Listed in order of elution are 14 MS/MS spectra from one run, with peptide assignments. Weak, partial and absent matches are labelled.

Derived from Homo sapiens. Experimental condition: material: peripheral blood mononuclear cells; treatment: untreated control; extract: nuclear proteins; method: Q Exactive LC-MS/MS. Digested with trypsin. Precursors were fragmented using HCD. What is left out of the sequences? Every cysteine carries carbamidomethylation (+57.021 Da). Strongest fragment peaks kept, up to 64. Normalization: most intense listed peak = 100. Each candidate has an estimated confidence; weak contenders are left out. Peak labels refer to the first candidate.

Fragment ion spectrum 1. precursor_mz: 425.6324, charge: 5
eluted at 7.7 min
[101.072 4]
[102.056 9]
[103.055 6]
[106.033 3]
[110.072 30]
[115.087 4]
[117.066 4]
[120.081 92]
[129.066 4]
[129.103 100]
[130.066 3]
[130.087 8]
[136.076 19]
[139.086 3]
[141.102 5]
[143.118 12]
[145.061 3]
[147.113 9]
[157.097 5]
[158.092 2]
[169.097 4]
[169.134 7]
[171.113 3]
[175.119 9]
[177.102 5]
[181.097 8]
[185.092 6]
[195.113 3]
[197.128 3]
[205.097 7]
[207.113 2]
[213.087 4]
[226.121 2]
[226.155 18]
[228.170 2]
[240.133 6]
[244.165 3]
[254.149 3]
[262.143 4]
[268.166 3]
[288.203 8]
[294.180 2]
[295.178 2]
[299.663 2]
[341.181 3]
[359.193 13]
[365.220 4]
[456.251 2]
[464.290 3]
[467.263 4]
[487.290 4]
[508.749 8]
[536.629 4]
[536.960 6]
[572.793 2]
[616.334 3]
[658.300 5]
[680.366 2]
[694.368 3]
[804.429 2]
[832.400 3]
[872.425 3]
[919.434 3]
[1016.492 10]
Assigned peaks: {"102.056": "Imm-E", "120.081": "Imm-F", "129.103": "y1-18", "130.087": "y1-17", "147.113": "y1", "177.102": "a2", "205.097": "b2", "262.143": "y2", "268.166": "int(PVA)", "294.180": "int(PPV)", "299.663": "y5-18^2+", "341.181": "y3-18", "359.193": "y3", "365.220": "int(PPVA)", "464.290": "int(PPVAV)", "487.290": "y4", "508.749": "y9^2+", "536.629": "y15^3+", "536.960": "y15^3+ M+1", "572.793": "y10^2+", "616.334": "y5", "694.368": "b7-17", "804.429": "y15^2+", "832.400": "y7", "919.434": "y8", "1016.492": "y9"}
Proposed sequence: FGSPKPPVAVKPSSEEKPDK (99%)
Chemical formula: C96H154N24O30
Calculated mass: 2123.1263 Da
Precursor error: -0.3 ppm
Bond coverage: 11 of 19
Protein: FYN-binding protein 1 (FYB1, O15117)
Position in protein: 57-76
Neutral mass: 2123.126 Da
Residues the ladder does not order: F1-G2, S3-K5, P6-V10, S14-E15

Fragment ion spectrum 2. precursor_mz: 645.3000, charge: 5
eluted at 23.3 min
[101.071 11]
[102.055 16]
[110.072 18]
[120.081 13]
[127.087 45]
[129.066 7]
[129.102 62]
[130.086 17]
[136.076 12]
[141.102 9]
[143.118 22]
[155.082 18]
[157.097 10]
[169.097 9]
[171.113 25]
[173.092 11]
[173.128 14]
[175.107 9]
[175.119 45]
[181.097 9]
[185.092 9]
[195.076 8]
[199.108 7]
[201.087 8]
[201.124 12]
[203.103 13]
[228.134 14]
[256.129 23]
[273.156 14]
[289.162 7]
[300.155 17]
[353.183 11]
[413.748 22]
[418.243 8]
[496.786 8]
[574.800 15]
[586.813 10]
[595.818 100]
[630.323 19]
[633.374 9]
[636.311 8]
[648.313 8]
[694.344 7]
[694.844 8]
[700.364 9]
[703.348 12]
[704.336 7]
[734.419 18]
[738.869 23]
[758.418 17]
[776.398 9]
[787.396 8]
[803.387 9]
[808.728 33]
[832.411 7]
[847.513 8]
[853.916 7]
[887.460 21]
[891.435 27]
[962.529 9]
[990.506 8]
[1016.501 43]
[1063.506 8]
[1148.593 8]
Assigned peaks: {"101.071": "Imm-Q", "102.055": "Imm-E", "175.107": "a2", "175.119": "y1", "185.092": "b2-18", "203.103": "b2", "300.155": "int(VAE)", "418.243": "y3", "574.800": "y10^2+", "633.374": "y5", "694.344": "y12-18^2+", "694.844": "y12-17^2+", "703.348": "y12^2+", "734.419": "y6", "738.869": "y13^2+", "962.529": "y8", "1148.593": "y10"}
Proposed sequence: TTDEGAKN[Deamidated]NEESPTATVAEQGEDITSKKDR (45%) / TTDEGAKNN[Deamidated]EESPTATVAEQGEDITSKKDR (35%) / TTDEGAKNNEESPTATVAEQGEDITSKKDR as its M+1 isotope (5%)
Protein: Peptidyl-prolyl cis-trans isomerase FKBP5 (FKBP5, Q13451)
Position in protein: 2-31
Neutral mass: 3221.464 Da

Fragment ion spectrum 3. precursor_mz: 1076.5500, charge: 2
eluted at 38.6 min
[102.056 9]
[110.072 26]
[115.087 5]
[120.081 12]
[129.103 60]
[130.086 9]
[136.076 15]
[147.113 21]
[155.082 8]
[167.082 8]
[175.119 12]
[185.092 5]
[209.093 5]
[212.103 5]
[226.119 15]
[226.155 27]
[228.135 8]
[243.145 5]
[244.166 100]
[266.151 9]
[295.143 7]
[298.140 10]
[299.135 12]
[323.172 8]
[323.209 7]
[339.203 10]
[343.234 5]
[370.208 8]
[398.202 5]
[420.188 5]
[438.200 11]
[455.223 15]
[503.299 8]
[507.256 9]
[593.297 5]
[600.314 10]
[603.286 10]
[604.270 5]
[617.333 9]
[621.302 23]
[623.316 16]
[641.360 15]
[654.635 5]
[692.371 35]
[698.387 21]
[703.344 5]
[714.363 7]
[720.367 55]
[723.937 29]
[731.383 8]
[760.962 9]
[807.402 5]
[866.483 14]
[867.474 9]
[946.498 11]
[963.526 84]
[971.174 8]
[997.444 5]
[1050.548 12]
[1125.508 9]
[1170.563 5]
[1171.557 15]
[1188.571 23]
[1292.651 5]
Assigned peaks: {"120.081": "Imm-F", "129.103": "y1-18", "130.086": "y1-17", "147.113": "y1", "155.082": "int(GP)", "167.082": "int(SP-18)", "185.092": "int(SP)", "226.119": "b2-17", "226.155": "y2-18", "228.135": "int(NL)", "243.145": "b2", "244.166": "y2", "266.151": "int(PPA)", "299.135": "int(PSN)", "323.172": "int(PPAG)", "339.203": "b3-17", "343.234": "y3", "398.202": "int(PSNV)", "503.299": "b4", "507.256": "int(PPAGPS)", "600.314": "b5-17", "617.333": "b5", "641.360": "y6", "698.387": "y7", "714.363": "b6-17", "731.383": "b6", "866.483": "y9", "946.498": "y10-17", "963.526": "y10", "1050.548": "y11", "1170.563": "b11-18", "1171.557": "b11-17", "1188.571": "b11", "1292.651": "y14"}
Proposed sequence: KNLFNNQGNASPPAGPSNVPK as its M+1 isotope (90%)
Chemical formula: C93H147N29O30
Calculated mass: 2150.0869 Da
Bond coverage: 13 of 20
Protein: FYN-binding protein 1 (FYB1, O15117)
Position in protein: 36-56
Neutral mass: 2151.085 Da (M+1 peak)
Residues the ladder does not order: K1-N2, L3-F4, G8-A10, P13-A14, P16-N18

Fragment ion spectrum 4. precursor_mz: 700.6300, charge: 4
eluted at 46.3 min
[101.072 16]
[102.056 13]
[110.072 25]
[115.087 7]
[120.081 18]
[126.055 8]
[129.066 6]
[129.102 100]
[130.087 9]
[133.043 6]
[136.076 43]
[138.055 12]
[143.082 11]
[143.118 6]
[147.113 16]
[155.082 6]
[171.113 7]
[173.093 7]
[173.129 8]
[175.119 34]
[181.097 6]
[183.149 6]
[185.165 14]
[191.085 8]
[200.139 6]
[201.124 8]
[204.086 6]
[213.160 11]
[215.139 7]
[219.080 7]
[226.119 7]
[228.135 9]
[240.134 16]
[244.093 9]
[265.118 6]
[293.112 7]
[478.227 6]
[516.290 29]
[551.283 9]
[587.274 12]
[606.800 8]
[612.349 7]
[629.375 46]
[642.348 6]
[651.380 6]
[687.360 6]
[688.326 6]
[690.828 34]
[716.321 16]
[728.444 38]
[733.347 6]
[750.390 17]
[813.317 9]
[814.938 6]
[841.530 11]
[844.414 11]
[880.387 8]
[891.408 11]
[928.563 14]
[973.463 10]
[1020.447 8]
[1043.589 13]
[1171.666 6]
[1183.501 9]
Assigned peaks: {"101.072": "Imm-Q", "102.056": "Imm-E", "175.119": "y1", "478.227": "b8-18^2+", "516.290": "y4", "551.283": "b9^2+", "587.274": "b5", "606.800": "b10-18^2+", "612.349": "y5-17", "629.375": "y5", "688.326": "a6", "716.321": "b6", "728.444": "y6", "750.390": "b13^2+", "841.530": "y7", "844.414": "b7", "928.563": "y8", "973.463": "b8", "1043.589": "y9"}
Proposed sequence: TREAEEKEKEGIVKQDSLVINLNR as its M+1 isotope (90%)
Chemical formula: C118H204N36O42
Calculated mass: 2797.4934 Da
Bond coverage: 13 of 23
Protein: FACT complex subunit SPT16 (SUPT16H, Q9Y5B9)
Position in protein: 634-657
Neutral mass: 2798.491 Da (M+1 peak)
Residues the ladder does not order: T1-E5, E10-V13, K14-Q15, N21-N23

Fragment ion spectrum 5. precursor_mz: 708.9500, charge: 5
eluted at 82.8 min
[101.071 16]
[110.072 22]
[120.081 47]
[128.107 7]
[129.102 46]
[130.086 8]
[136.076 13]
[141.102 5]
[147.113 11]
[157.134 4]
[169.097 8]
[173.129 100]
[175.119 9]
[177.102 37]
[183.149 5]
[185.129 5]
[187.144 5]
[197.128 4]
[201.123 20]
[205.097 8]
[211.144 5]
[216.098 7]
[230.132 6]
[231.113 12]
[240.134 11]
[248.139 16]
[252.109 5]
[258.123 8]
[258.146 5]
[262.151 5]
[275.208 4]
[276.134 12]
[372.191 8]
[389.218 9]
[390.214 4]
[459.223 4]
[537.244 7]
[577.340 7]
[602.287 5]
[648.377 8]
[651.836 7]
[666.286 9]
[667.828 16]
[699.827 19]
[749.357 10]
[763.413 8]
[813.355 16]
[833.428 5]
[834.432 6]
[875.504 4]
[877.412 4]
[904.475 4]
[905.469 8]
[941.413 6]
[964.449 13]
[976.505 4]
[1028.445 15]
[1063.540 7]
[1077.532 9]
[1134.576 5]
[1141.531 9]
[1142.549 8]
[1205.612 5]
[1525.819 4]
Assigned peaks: {"110.072": "Imm-H", "120.081": "Imm-F", "129.102": "y1-18", "130.086": "y1-17", "136.076": "Imm-Y", "147.113": "y1", "173.129": "a2", "201.123": "b2", "240.134": "b3-18", "258.146": "b3", "275.208": "y2", "763.413": "y12^2+", "1525.819": "y12"}
Proposed sequence: TVGFGTN[Deamidated]NSEHITYLEHNPYEKFSKEELKK (20%) / TVGFGTNN[Deamidated]SEHITYLEHNPYEKFSKEELKK (20%) / TVGFGTNNSEHITYLEHN[Deamidated]PYEKFSKEELKK (15%)
Too few site-determining ions to place the modification firmly.
Neutral mass: 3539.714 Da

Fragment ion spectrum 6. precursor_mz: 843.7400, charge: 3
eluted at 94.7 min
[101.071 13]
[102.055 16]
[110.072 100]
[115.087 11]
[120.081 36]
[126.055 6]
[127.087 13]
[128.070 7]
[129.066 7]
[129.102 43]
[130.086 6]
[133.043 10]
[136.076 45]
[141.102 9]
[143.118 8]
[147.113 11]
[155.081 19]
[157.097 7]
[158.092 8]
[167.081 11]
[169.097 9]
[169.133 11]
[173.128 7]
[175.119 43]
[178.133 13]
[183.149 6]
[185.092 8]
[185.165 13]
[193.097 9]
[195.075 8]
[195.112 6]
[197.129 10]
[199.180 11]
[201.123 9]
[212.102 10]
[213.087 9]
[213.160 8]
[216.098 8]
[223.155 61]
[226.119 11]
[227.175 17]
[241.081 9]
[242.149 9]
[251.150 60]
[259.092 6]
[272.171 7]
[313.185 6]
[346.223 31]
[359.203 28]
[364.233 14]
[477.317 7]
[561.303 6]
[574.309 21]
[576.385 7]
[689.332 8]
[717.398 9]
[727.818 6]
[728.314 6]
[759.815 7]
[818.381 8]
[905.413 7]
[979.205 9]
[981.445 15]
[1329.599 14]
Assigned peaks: {"102.055": "Imm-E", "110.072": "Imm-H", "133.043": "Imm-C(cam)", "136.076": "Imm-Y", "158.092": "y1-17", "175.119": "y1", "185.165": "int(LV-28)", "199.180": "int(LI-28)", "212.102": "int(PN)", "213.160": "int(LV)", "223.155": "a2", "227.175": "int(LI)", "251.150": "b2", "346.223": "b3-18", "364.233": "b3", "477.317": "b4", "574.309": "y4", "576.385": "b5", "689.332": "y5", "818.381": "y6", "981.445": "y7", "1329.599": "y10"}
Proposed sequence: HLILVVN[Deamidated]YSCPNHYEDYVHR (70%) / HLILVVNYSCPNHYEDYVHR as its M+1 isotope (25%)
Either deamidation, or the instrument picked a heavier isotope.
Protein: Probable ATP-dependent RNA helicase DDX46 (DDX46, Q7L014)
Position in protein: 687-706
Neutral mass: 2528.198 Da

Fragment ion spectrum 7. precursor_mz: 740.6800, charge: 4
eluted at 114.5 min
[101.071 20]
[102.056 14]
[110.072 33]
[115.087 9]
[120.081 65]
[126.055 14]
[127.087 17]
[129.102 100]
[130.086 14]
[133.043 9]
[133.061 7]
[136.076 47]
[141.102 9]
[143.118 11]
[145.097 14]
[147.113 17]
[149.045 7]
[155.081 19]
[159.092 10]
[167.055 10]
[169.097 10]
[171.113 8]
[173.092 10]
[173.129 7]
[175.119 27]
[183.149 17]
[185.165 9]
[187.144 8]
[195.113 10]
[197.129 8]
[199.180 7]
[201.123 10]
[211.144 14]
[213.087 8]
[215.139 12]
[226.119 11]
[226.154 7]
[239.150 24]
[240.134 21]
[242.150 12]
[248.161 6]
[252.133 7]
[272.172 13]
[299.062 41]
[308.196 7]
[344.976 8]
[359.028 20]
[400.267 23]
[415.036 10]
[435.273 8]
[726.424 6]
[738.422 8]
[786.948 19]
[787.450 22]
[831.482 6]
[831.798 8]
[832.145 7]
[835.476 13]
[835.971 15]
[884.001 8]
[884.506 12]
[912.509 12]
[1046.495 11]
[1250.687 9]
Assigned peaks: {"101.071": "a1", "120.081": "b2-18^2+", "129.102": "y1-18", "130.086": "y1-17", "147.113": "y1", "169.097": "b3-17^2+", "239.150": "b2-18", "240.134": "b2-17", "248.161": "y2", "252.133": "int(GPP)", "308.196": "int(PLP)", "738.422": "y13^2+", "786.948": "y14^2+", "787.450": "y14^2+ M+1", "831.482": "y23^3+", "835.476": "y15^2+", "835.971": "y15^2+ M+1", "884.001": "y16^2+", "884.506": "y16^2+ M+1", "912.509": "y17^2+", "1250.687": "y11"}
Proposed sequence: QKPLPPLFTLGPPPPKPNRPPNVDLTK as its M+1 isotope (90%)
Chemical formula: C139H224N36O35
Calculated mass: 2957.6855 Da
Bond coverage: 9 of 26
Protein: FYN-binding protein 1 (FYB1, O15117)
Position in protein: 344-370
Neutral mass: 2958.691 Da (M+1 peak)
Residues the ladder does not order: Q1-L4, P5-L10, P15-K16, P17-L25

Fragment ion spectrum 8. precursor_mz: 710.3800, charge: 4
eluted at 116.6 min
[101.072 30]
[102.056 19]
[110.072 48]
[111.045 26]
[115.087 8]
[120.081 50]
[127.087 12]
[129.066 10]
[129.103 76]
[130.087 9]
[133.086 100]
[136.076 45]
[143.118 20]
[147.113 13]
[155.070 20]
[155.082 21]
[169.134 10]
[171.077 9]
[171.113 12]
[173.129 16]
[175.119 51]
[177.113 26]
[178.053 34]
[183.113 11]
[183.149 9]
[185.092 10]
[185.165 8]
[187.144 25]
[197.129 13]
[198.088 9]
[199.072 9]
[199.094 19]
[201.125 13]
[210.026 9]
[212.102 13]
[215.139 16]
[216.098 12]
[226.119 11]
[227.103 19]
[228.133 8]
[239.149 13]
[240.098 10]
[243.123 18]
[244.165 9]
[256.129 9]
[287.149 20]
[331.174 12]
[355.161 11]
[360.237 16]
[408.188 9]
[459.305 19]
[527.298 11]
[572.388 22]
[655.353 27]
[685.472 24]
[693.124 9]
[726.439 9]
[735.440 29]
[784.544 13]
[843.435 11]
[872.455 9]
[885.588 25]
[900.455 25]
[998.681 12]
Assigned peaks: {"101.072": "Imm-Q", "102.056": "a1", "175.119": "y1", "199.094": "b3-17^2+", "256.129": "int(TGP)", "355.161": "int(PEQ)", "360.237": "y3", "459.305": "y4", "527.298": "b4", "572.388": "y5", "655.353": "b5", "685.472": "y6", "726.439": "y14-18^2+", "735.440": "y14^2+", "784.544": "y7", "843.435": "b7", "872.455": "a8", "885.588": "y8", "900.455": "b8", "998.681": "y9"}
Proposed sequence: ERQLQSTGPEQN[Deamidated]PGTSELTVLLVGKR (60%) / ERQLQSTGPEQ[Deamidated]NPGTSELTVLLVGKR (35%)
Too few site-determining ions to place the modification firmly.
Protein: GTPase IMAP family member 8 (GIMAP8, Q8ND71)
Position in protein: 231-256
Neutral mass: 2837.491 Da

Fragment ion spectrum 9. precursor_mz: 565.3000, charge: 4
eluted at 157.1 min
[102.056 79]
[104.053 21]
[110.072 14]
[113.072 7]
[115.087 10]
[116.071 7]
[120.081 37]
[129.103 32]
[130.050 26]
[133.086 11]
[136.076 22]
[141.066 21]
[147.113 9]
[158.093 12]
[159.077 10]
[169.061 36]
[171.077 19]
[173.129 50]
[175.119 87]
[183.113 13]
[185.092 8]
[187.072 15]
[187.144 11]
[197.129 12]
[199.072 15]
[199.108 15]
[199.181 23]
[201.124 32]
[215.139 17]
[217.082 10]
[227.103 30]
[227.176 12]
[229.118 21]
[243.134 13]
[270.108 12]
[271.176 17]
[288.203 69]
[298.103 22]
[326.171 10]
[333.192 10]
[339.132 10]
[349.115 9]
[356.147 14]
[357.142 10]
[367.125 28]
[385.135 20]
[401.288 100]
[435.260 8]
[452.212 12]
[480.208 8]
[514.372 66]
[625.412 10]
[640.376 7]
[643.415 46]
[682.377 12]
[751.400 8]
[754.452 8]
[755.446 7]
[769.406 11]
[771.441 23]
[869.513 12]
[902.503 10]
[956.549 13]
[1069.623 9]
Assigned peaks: {"102.056": "Imm-E", "104.053": "Imm-M", "158.093": "y1-17", "175.119": "y1", "271.176": "y2-17", "288.203": "y2", "356.147": "int(PEE)", "401.288": "y3", "435.260": "y7^2+", "514.372": "y4", "643.415": "y5", "754.452": "y6-18", "869.513": "y7", "956.549": "y8", "1069.623": "y9"}
Proposed sequence: [Carbamyl]-DGETLEELMKLSPEELLLR (90%)
Chemical formula: C97H164N24O35S
Calculated mass: 2257.1512 Da
Precursor error: +8.7 ppm
Bond coverage: 8 of 18
Protein: Plastin-3 (PLS3, P13797)
Position in protein: 257-275
Neutral mass: 2257.171 Da
Residues the ladder does not order: D1-K10, P13-E14

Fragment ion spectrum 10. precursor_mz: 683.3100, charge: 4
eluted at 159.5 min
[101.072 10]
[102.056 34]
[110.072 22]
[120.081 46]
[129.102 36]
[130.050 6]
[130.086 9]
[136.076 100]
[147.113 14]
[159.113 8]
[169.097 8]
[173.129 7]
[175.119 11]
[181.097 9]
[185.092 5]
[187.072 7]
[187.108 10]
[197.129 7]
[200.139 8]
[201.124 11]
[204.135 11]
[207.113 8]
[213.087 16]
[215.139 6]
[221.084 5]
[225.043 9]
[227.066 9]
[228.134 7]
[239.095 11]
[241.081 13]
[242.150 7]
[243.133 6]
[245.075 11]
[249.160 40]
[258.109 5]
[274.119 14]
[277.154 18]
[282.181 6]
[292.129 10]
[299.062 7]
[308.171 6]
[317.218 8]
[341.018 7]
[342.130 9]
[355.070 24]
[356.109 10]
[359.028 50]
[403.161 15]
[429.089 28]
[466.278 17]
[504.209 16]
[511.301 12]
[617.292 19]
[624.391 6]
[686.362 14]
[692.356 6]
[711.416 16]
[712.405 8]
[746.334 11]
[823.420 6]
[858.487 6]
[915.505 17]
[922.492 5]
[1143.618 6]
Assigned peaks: {"101.072": "Imm-Q", "102.056": "Imm-E", "110.072": "Imm-H", "120.081": "Imm-F", "129.102": "y1-18", "130.086": "y1-17", "136.076": "Imm-Y", "147.113": "y1", "159.113": "y3^2+", "187.108": "y2-17", "204.135": "y2", "213.087": "b2-64", "274.119": "int(SFG-18)", "292.129": "int(SFG)", "308.171": "int(LGH)", "317.218": "y3", "511.301": "y5", "692.356": "y13-17^2+", "711.416": "y7", "858.487": "y8", "915.505": "y9", "1143.618": "y11"}
Proposed sequence: [Acetyl]-M[Oxidation]SFGEIEEDAYQEDLGFSLGHLGK (90%)
Chemical formula: C120H176N28O43S
Calculated mass: 2729.2167 Da
Precursor error: -2.1 ppm
Bond coverage: 8 of 23
Protein: U4/U6 small nuclear ribonucleoprotein Prp31 (PRPF31, Q8WWY3)
Position in protein: 378-401
Neutral mass: 2729.211 Da
Residues the ladder does not order: M1-E13, D14-L15, S18-L19, G20-H21

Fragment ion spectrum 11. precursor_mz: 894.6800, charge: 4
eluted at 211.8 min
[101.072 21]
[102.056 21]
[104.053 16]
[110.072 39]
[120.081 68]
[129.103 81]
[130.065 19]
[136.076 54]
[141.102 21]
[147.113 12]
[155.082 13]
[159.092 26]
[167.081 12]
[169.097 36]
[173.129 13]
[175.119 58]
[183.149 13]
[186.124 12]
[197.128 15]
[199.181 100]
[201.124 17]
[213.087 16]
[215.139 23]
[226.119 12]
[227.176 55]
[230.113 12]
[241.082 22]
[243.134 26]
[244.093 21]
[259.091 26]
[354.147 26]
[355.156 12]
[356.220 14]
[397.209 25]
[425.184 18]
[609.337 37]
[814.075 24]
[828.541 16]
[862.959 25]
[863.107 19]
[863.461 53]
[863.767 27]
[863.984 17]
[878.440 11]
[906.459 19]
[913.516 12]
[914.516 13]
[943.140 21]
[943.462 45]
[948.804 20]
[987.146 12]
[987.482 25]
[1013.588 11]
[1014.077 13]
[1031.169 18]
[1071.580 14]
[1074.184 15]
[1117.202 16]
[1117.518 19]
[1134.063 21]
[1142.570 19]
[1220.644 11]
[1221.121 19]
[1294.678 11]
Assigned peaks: {"101.072": "Imm-Q", "102.056": "Imm-E", "104.053": "Imm-M", "120.081": "Imm-F", "136.076": "Imm-Y", "175.119": "y1", "199.181": "a2", "227.176": "b2", "356.220": "b3", "609.337": "y5", "878.440": "y14^2+", "906.459": "y23^3+", "987.482": "y25^3+", "1031.169": "y26^3+", "1074.184": "y27^3+", "1117.202": "y28^3+", "1117.518": "b9-18", "1134.063": "y19-18^2+", "1221.121": "y21^2+", "1294.678": "y22^2+"}
Proposed sequence: LLEEMDQEFGVSTLVEEEFGQ[Deamidated]RRQDLYSAR (45%) / LLEEMDQEFGVSTLVEEEFGQRRQ[Deamidated]DLYSAR (40%)
Too few site-determining ions to place the modification firmly.
Protein: U4/U6.U5 tri-snRNP-associated protein 1 (SART1, O43290)
Position in protein: 223-252
Neutral mass: 3574.691 Da

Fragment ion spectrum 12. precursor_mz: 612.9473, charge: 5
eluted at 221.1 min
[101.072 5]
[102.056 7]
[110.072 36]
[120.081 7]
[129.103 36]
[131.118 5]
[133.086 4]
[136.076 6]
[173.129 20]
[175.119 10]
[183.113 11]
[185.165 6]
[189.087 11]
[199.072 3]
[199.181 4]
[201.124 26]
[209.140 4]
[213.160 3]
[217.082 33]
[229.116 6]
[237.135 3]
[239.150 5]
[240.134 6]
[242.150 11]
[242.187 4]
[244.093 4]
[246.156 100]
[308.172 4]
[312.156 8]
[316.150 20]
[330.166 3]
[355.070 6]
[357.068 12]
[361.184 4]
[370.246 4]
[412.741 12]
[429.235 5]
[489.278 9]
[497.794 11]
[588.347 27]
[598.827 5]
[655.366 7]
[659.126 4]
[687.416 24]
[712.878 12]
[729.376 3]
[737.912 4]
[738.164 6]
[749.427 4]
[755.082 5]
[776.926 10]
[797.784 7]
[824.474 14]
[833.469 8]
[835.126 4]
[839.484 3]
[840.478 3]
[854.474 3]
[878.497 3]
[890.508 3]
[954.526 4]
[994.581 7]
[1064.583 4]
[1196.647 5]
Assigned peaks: {"101.072": "Imm-Q", "102.056": "Imm-E", "110.072": "Imm-H", "173.129": "a2", "175.119": "y1", "183.113": "b2-18", "185.165": "int(VL-28)", "189.087": "int(SE-28)", "199.072": "int(SE-18)", "201.124": "b2", "209.140": "int(HV-28)", "213.160": "int(VL)", "217.082": "int(SE)", "237.135": "int(HV)", "242.150": "int(LQ)", "242.187": "int(KL)", "244.093": "int(NE)", "246.156": "y2", "308.172": "int(GIH)", "312.156": "b3-18", "316.150": "int(SEV)", "330.166": "b3", "361.184": "y3", "370.246": "int(LQK)", "412.741": "y7^2+", "429.235": "b4", "489.278": "y4", "497.794": "y9^2+", "588.347": "y5", "598.827": "y11^2+", "655.366": "y12^2+", "687.416": "y6", "712.878": "y13^2+", "755.082": "y20^3+", "776.926": "y14^2+", "797.784": "y21^3+", "824.474": "y7", "833.469": "y15^2+", "840.478": "y22^3+", "954.526": "y17^2+", "994.581": "y9", "1196.647": "y11"}
Proposed sequence: ISEVLQKLQNEILKDLSDGIHVVKDAR (99%)
Chemical formula: C134H230N38O43
Calculated mass: 3059.6979 Da
Precursor error: +0.7 ppm
Bond coverage: 20 of 26
Protein: Cytoskeleton-associated protein 4 (CKAP4, Q07065)
Position in protein: 200-226
Neutral mass: 3059.700 Da
Residues the ladder does not order: I1-S2, L8-N10, E11-I12, S17-D18, G19-I20

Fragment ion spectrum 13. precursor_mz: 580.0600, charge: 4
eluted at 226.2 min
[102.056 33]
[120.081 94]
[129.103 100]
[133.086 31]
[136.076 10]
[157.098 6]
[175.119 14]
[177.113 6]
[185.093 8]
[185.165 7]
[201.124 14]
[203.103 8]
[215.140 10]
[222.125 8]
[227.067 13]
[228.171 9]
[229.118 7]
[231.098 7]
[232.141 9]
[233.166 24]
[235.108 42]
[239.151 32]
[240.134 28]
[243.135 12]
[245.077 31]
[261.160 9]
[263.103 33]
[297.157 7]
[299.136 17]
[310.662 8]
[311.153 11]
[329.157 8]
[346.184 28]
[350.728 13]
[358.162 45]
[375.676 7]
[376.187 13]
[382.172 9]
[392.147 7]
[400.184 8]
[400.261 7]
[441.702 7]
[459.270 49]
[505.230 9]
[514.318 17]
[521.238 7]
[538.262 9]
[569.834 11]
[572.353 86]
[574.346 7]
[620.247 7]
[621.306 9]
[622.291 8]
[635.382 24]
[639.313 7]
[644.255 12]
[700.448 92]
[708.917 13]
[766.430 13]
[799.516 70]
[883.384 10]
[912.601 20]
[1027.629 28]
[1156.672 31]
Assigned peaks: {"102.056": "Imm-E", "120.081": "Imm-F", "157.098": "int(PS-28)", "175.119": "y1", "185.093": "int(PS)", "201.124": "int(DI-28)", "203.103": "int(TE-28)", "215.140": "int(IE-28)", "227.067": "int(ED-18)", "228.171": "int(VK)", "229.118": "int(DI)", "231.098": "int(TE)", "232.141": "y2", "233.166": "int(FI-28)", "235.108": "int(DF-28)", "239.151": "b2-18", "240.134": "b2-17", "243.135": "int(IE)", "245.077": "int(ED)", "261.160": "int(FI)", "263.103": "int(DF)", "299.136": "int(PSN)", "329.157": "y3-17", "346.184": "y3", "350.728": "y6^2+", "358.162": "int(IED)", "376.187": "int(DFI)", "392.147": "int(EDF)", "400.184": "int(PSNT)", "400.261": "y7^2+", "441.702": "b8-18^2+", "459.270": "y4", "505.230": "int(EDFI)", "514.318": "y9^2+", "538.262": "b5-17", "569.834": "y10-18^2+", "572.353": "y5", "635.382": "y11^2+", "639.313": "b6-17", "644.255": "int(PSNTED)", "700.448": "y6", "708.917": "y12^2+", "766.430": "y13^2+", "799.516": "y7", "883.384": "b8-17", "912.601": "y8", "1027.629": "y9", "1156.672": "y10"}
Proposed sequence: QKPSNTEDFIEDIVKLINGR as its M+1 isotope (90%)
Chemical formula: C101H166N28O34
Calculated mass: 2315.2121 Da
Bond coverage: 13 of 19
Protein: ATP-dependent DNA helicase Q1 (RECQL, P46063)
Position in protein: 292-311
Neutral mass: 2316.211 Da (M+1 peak)
Residues the ladder does not order: Q1-E7

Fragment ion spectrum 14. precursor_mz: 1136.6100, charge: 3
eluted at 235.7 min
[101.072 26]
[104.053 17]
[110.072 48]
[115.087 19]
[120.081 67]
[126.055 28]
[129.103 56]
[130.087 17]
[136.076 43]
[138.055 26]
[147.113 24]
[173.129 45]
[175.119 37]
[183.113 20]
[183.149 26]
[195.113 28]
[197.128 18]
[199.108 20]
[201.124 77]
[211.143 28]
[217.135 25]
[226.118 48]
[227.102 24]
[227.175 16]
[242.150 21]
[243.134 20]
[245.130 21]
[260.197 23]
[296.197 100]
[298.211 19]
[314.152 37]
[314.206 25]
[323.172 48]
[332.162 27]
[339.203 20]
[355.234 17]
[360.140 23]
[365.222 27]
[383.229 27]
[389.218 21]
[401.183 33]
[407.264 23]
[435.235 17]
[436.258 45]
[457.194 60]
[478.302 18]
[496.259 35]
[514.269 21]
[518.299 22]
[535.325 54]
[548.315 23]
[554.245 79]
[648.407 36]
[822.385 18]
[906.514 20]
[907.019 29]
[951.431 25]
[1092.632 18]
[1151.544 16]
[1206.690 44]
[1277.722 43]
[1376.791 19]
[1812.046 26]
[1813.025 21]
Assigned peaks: {"101.072": "Imm-Q", "104.053": "Imm-M", "110.072": "Imm-H", "120.081": "Imm-F", "129.103": "y1-18", "130.087": "y1-17", "147.113": "y1", "173.129": "a2", "183.113": "b2-18", "201.124": "b2", "260.197": "y2", "296.197": "b3-18", "314.152": "int(SIM-18)", "314.206": "b3", "332.162": "int(SIM)", "355.234": "int(IIQ)", "389.218": "int(IQF)", "407.264": "y3", "435.235": "int(PLSH)", "514.269": "b5-18", "518.299": "y4-17", "535.325": "y4", "548.315": "int(PLSHL)", "648.407": "y5", "907.019": "y17^2+", "1092.632": "y9", "1206.690": "y11", "1277.722": "y12", "1376.791": "y13", "1813.025": "y17"}
Proposed sequence: LSIMSIENCPLSHLPPQ[Deamidated]IVAGGPSFIIQFLK (55%) / LSIMSIEN[Deamidated]CPLSHLPPQIVAGGPSFIIQFLK (25%) / LSIMSIENCPLSHLPPQIVAGGPSFIIQFLK as its M+1 isotope (5%)
Protein: Leucine-rich repeat protein SHOC-2 (SHOC2, Q9UQ13)
Position in protein: 543-573
Neutral mass: 3406.808 Da